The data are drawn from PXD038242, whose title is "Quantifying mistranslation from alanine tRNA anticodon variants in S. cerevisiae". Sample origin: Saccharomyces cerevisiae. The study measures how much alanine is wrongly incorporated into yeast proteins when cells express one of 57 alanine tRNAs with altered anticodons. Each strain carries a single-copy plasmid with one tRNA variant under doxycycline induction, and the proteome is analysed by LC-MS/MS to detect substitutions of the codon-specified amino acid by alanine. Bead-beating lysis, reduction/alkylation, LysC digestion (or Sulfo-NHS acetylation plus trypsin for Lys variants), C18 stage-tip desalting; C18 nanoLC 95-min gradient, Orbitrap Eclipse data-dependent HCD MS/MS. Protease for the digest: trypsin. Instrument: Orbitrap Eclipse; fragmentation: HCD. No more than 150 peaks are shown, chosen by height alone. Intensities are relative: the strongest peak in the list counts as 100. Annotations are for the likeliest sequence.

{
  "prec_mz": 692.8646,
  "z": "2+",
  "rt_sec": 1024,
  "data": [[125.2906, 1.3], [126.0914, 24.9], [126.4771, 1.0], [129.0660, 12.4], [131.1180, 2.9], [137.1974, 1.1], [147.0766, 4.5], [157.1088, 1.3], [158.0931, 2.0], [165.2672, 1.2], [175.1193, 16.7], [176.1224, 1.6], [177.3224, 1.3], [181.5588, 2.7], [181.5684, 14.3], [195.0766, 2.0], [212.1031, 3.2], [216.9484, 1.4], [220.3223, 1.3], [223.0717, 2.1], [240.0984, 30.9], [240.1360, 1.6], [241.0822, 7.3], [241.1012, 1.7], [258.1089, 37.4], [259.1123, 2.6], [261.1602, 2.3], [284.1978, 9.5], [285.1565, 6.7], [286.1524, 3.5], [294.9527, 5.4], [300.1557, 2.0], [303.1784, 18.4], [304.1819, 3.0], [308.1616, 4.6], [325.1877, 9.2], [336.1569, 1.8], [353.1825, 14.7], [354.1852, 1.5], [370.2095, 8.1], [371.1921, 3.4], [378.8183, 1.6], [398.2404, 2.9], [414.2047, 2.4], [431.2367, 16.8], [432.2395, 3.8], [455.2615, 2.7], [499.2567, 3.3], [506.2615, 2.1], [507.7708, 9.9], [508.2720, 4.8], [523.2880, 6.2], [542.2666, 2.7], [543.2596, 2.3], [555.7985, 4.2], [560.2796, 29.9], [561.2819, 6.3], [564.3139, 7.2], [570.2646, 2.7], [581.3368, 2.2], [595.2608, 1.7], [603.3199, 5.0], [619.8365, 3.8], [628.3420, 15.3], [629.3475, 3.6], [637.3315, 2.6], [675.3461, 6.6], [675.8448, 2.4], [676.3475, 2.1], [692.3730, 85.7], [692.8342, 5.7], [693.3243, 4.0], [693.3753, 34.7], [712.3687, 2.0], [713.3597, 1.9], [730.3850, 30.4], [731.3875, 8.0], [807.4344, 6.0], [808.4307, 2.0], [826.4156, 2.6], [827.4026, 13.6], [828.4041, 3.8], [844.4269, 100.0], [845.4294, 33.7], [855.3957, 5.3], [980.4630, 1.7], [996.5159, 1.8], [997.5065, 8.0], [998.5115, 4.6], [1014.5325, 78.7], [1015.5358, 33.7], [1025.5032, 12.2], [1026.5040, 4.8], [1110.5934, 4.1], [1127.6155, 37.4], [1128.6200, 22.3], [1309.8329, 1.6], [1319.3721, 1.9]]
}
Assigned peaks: 175.1193 -> y1, 303.1784 -> y2, 431.2367 -> y3, 560.2796 -> y4, 730.3850 -> y5, 844.4269 -> y6, 1014.5325 -> y7, 507.7708 -> y7++, 1127.6155 -> y8, 564.3139 -> y8++, 628.3420 -> y9++, 258.1089 -> b2, 371.1921 -> b3, 157.1088 -> y1-H2O, 158.0931 -> y1-NH3, 286.1524 -> y2-NH3, 542.2666 -> y4-H2O, 712.3687 -> y5-H2O, 713.3597 -> y5-NH3, 826.4156 -> y6-H2O, 827.4026 -> y6-NH3, 996.5159 -> y7-H2O, 997.5065 -> y7-NH3, 499.2567 -> y7-NH3++, 1110.5934 -> y8-NH3, 555.7985 -> y8-NH3++, 240.0984 -> b2-H2O, 241.0822 -> b2-NH3, 353.1825 -> b3-H2O, 523.2880 -> b4-H2O, 637.3315 -> b5-H2O, 807.4344 -> b6-H2O, 284.1978 -> internal-IK(ac), 285.1565 -> internal-K(ac)N, 300.1557 -> internal-K(ac)E, 398.2404 -> internal-IK(ac)N, 455.2615 -> internal-K(ac)NK(ac), 126.0914 -> imm K(ac)-NH3, 176.1224 -> y1 isotope, 241.1012 -> b2-H2O isotope, 259.1123 -> b2 isotope, 304.1819 -> y2 isotope, 354.1852 -> b3-H2O isotope, 432.2395 -> y3 isotope, 508.2720 -> y7++ isotope, 561.2819 -> y4 isotope, 731.3875 -> y5 isotope, 808.4307 -> b6-H2O isotope, 828.4041 -> y6-NH3 isotope, 845.4294 -> y6 isotope, 998.5115 -> y7-NH3 isotope, 1015.5358 -> y7 isotope, 1128.6200 -> y8 isotope
Match: EQIK(ac)NK(ac)EQQR
Match probability: 90%
Theoretical neutral mass: 1383.7106 Da; Precursor error: +2.9 ppm; Cleavages seen: 9 of 9; Species: Saccharomyces cerevisiae; Neutral mass: 1383.715 Da